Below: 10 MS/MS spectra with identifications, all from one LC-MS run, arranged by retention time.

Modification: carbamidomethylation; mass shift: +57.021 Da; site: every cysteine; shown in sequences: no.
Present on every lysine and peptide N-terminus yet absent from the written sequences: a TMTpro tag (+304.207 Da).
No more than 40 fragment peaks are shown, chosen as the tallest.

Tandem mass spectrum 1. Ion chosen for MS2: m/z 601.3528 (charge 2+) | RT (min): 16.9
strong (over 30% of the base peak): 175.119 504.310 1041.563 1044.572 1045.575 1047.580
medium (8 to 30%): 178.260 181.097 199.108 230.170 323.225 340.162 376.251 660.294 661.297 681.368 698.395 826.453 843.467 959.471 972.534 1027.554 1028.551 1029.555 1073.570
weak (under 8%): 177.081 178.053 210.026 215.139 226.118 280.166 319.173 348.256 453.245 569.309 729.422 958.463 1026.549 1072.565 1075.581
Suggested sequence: AQPQNLAR (99%)
Peaks accounted for: y1 at 175.119; int(PQN) at 340.162; a1 at 348.256; b1 at 376.251; int(PQNL) at 453.245; b2 at 504.310; y6-NH3 at 681.368; y6 at 698.395; b4 at 729.422; y7 at 826.453; b5 at 843.467

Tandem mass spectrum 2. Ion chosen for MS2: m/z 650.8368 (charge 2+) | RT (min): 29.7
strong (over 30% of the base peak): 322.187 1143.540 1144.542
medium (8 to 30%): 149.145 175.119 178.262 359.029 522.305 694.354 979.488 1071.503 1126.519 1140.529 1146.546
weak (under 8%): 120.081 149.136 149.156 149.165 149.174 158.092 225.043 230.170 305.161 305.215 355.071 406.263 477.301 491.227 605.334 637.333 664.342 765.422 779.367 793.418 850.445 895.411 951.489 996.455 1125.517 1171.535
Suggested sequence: TACGVGEFR (99%)
Peaks accounted for: F immonium at 120.081; y1-NH3 at 158.092; y1 at 175.119; y2-NH3 at 305.161; intact tag at 305.215; y2 at 322.187; b1 at 406.263; b2 at 477.301; y4-NH3 at 491.227; b3 at 637.333; y6 at 664.342; b4 at 694.354; a5 at 765.422; b5 at 793.418; b6 at 850.445; y8 at 895.411; a7 at 951.489; b7 at 979.488

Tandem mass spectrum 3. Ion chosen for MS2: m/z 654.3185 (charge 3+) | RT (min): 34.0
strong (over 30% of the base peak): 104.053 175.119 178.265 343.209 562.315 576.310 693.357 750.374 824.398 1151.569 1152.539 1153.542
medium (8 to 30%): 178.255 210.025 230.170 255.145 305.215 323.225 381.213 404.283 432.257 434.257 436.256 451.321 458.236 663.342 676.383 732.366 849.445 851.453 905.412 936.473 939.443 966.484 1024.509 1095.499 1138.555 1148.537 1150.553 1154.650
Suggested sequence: EQMMNSSVSSGSGSLR (99%)
Peaks accounted for: M immonium at 104.053; y1 at 175.119; intact tag at 305.215; y4 at 432.257; b1 at 434.257; b2 at 562.315; y6 at 576.310; y7 at 663.342; b3 at 693.357; y8-H2O at 732.366; y8 at 750.374; b4 at 824.398; y9 at 849.445; y10 at 936.473

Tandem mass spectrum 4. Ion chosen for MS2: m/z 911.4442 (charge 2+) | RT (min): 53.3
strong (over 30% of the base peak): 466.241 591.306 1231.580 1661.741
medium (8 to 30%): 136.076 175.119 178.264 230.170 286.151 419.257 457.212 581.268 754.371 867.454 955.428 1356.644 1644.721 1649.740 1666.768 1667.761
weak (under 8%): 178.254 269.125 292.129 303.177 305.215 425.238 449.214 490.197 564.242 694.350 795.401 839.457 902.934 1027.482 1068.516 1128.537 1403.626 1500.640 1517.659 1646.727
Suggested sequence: NGDYLCTLDYQR (99%)
Peaks accounted for: Y immonium at 136.076; y1 at 175.119; y2-NH3 at 286.151; int(YQ) at 292.129; y2 at 303.177; intact tag at 305.215; b1 at 419.257; y3-NH3 at 449.214; y3 at 466.241; int(CTLD) at 490.197; y4-NH3 at 564.242; y4 at 581.268; b3 at 591.306; y5 at 694.350; b4 at 754.371; y6 at 795.401; a5 at 839.457; b5 at 867.454; p-NH3^2+ at 902.934; y7 at 955.428; b6 at 1027.482; y8 at 1068.516; b7 at 1128.537; y9 at 1231.580; b9 at 1356.644; y11 at 1403.626

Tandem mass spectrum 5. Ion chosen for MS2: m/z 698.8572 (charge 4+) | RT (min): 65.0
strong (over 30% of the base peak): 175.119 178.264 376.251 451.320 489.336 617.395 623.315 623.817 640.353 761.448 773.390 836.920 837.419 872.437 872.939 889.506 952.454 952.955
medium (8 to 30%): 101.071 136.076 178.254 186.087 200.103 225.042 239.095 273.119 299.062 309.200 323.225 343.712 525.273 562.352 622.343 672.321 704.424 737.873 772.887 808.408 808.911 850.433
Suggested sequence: ALQSGQCAGAALDVFTEEPPRDR (99%)
Peaks accounted for: Q immonium at 101.071; y1 at 175.119; int(GQ) at 186.087; int(AGA) at 200.103; y2-NH3 at 273.119; b1 at 376.251; b2 at 489.336; b3 at 617.395; y5-H2O at 622.343; y10^2+ at 623.315; y10^2+ iso1 at 623.817; y5 at 640.353; y11-NH3^2+ at 672.321; b4 at 704.424; b5 at 761.448; y13^2+ at 772.887; y14^2+ at 808.408; y14^2+ iso1 at 808.911; y15^2+ at 836.920; y15^2+ iso1 at 837.419; y16^2+ at 872.437; y16^2+ iso1 at 872.939; b6 at 889.506; y17^2+ at 952.454; y17^2+ iso1 at 952.955

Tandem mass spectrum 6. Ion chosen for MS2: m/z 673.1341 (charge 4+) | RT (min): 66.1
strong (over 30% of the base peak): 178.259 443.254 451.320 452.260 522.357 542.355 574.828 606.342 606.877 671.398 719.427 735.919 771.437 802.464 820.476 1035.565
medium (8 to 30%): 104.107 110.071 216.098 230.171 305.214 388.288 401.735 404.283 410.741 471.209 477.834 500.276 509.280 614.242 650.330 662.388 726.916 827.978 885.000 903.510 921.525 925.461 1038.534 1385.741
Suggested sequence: VSDLTTNLAEEEEKAK (99%)
Peaks accounted for: int(TN) at 216.098; intact tag at 305.214; b1 at 404.283; y1 at 451.320; y3^2+ at 477.834; y2 at 522.357; y4^2+ at 542.355; b3 at 606.342; y5^2+ at 606.877; y6-H2O^2+ at 662.388; y6^2+ at 671.398; b4 at 719.427; y7-H2O^2+ at 726.916; y7^2+ at 735.919; y8^2+ at 771.437; b5-H2O at 802.464; b5 at 820.476; y9^2+ at 827.978; y10^2+ at 885.000; b6-H2O at 903.510; b6 at 921.525; b7 at 1035.565

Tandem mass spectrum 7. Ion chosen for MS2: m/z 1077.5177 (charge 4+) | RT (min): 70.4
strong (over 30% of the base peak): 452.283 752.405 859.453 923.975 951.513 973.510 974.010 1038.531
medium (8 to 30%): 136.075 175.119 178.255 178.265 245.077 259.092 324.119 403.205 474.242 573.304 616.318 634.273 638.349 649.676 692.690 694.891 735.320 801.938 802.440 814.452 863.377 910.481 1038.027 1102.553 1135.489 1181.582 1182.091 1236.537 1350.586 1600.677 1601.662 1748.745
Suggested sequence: FPQHHPQVIDVDEVEETGVVFSYNTGSQQTCANNR (99%)
Peaks accounted for: Y immonium at 136.075; y1 at 175.119; int(DE) at 245.077; int(EE) at 259.092; y3 at 403.205; b1 at 452.283; y4 at 474.242; b12^3+ at 573.304; b13^3+ at 616.318; y5 at 634.273; b8^2+ at 638.349; b9^2+ at 694.891; y6 at 735.320; b10^2+ at 752.405; b11^2+ at 801.938; b11^2+ iso1 at 802.440; b4 at 814.452; b12^2+ at 859.453; y7 at 863.377; b13^2+ at 923.975; b5 at 951.513; b14^2+ at 973.510; b14^2+ iso1 at 974.010; b15^2+ at 1038.027; b15^2+ iso1 at 1038.531; b16^2+ at 1102.553; y10 at 1135.489; b18^2+ at 1181.582; b18^2+ iso1 at 1182.091; y11 at 1236.537; y12 at 1350.586; y14 at 1600.677

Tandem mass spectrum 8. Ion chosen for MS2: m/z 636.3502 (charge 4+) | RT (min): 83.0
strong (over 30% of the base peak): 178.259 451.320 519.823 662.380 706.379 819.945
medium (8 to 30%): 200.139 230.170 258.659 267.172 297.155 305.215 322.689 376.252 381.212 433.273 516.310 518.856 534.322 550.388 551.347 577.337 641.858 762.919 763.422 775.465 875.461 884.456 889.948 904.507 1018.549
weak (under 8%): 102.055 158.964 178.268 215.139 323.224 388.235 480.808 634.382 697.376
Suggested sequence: AGTQIENIEEDFRNGLK (99%)
Peaks accounted for: E immonium at 102.055; intact tag at 305.215; b1 at 376.252; b2 at 433.273; y1 at 451.320; b3-H2O at 516.310; y6^2+ at 519.823; b3 at 534.322; y7^2+ at 577.337; a4 at 634.382; y8^2+ at 641.858; b4 at 662.380; y9-H2O^2+ at 697.376; y9^2+ at 706.379; y10^2+ at 762.919; y10^2+ iso1 at 763.422; b5 at 775.465; y11^2+ at 819.945; y12-H2O^2+ at 875.461; y12^2+ at 884.456; b6 at 904.507; b7 at 1018.549

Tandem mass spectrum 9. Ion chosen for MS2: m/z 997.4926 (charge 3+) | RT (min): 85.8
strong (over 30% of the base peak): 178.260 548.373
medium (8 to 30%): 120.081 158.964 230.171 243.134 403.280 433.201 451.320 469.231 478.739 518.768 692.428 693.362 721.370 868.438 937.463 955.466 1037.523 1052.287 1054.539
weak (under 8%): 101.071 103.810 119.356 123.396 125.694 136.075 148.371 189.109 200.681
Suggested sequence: ESAEFSVLEYSEMGSSFNGSPK (90%)
Peaks accounted for: F immonium at 120.081; Y immonium at 136.075; int(LE) at 243.134; y1 at 451.320; y2 at 548.373; y4 at 692.428; b4 at 721.370; b5 at 868.438; b6-H2O at 937.463; b6 at 955.466; b7 at 1054.539

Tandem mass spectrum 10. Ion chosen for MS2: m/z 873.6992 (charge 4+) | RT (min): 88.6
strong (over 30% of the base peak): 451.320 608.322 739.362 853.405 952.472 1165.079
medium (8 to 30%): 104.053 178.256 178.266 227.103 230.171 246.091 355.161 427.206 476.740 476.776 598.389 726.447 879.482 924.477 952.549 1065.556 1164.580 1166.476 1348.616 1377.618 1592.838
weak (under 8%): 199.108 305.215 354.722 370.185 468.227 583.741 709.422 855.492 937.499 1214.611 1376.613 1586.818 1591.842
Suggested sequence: SSEMNVLVPQDDDYREFPIPEQFK (99%)
Peaks accounted for: M immonium at 104.053; int(PE-CO) at 199.108; int(PE) at 227.103; int(MN) at 246.091; intact tag at 305.215; int(PEQ) at 355.161; y1 at 451.320; y5^2+ at 476.776; y2 at 598.389; b3 at 608.322; y3-NH3 at 709.422; y3 at 726.447; b4 at 739.362; b5 at 853.405; y4 at 855.492; y11^2+ at 879.482; a6 at 924.477; b6 at 952.472; y5 at 952.549; b7 at 1065.556; y16^2+ at 1164.580; y16^2+ iso1 at 1165.079

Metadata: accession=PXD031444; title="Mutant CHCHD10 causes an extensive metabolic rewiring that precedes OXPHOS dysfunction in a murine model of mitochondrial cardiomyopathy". Organism of origin: Mus musculus. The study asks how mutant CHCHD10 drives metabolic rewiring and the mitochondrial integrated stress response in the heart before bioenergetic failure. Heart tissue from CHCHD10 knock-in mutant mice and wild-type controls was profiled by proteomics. Sample details: material: heart. The proteins had been digested by trypsin. Data were collected with HCD fragmentation on Orbitrap Fusion Lumos.